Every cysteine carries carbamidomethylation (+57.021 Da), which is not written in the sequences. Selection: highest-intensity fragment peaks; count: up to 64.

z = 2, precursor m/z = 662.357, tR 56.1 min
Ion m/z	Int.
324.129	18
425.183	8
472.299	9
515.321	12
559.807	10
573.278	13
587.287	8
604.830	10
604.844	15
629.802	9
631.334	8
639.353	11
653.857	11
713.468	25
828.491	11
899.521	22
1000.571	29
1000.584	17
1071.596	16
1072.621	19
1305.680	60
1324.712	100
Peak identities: 515.321 y5, 713.468 y7 +VV, 828.491 y8 +D, 899.521 y9 +A, 1000.584 y10 +T, 1071.596 y11 +A, 604.844 y12(2+) +H, 324.129 b3 +DHA, 425.183 b4 +T
Suggested sequence: DHATADVVGLGLR (secure)
Modified residues: none
Formula: C56H94N18O19
Theoretical neutral mass: 1322.6943 Da
Intensity explained: 33%
Cleavages seen: 7 of 12
Observed mass: 1322.699 Da
Order not fixed by the main ion series: G9-R13

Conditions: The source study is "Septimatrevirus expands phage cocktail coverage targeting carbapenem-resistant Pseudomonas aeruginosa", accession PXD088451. The protein sample was treated with trypsin for digestion. Data were collected on timsTOF HT.